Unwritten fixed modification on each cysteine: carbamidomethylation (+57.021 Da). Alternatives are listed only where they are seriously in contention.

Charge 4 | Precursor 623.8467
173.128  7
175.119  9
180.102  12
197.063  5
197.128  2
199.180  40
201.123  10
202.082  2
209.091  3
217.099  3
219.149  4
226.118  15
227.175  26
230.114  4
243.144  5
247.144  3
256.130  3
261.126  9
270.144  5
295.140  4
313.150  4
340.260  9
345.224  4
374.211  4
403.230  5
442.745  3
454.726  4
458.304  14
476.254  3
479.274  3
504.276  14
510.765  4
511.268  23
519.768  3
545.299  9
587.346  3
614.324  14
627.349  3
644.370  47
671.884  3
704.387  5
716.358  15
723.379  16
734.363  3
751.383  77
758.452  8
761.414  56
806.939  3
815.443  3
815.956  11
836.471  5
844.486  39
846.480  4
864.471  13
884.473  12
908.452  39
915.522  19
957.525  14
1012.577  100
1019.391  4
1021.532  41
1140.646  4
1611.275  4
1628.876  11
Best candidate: TQLRDHLSSLSNKPASIGELAVR
Conf.: 99%
Lower-ranked matches: none found
Modifications: none
Calculated monoisotopic mass: 2491.3507 Da
Intensity explained: 46%
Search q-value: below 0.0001
Species: Sordaria macrospora
Observed mass: 2491.358 Da
Order not shown by the fragments: T1-Q2, L3-D5, L10-K13, S16-I17, A21-V22
Peak labels:
173.128 internal LS-CO
175.119 y1
201.123 internal LS
202.082 internal SN
230.114 b2
243.144 internal NK
256.130 internal PAS
345.224 y3
458.304 y4
476.254 b8 2+
510.765 b9-H2O 2+
519.768 b9 2+
587.346 y5
614.324 b5
627.349 y6-NH3
644.370 y6
734.363 b6-NH3
751.383 b6
836.471 a7
844.486 y8
864.471 b7
915.522 y9
1012.577 y10
Likely interfering peptide: LILM[Oxidation]GSITGQAK/2 at m/z 624.35, with b2 227.175, b3 340.260, y4 403.230, y5 504.276, y7 704.387, y8 761.414, y9 908.452, y10 1021.532

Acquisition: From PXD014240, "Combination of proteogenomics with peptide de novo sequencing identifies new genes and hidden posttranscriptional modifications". The sample comes from Sordaria macrospora. The proteins underwent trypsin digestion.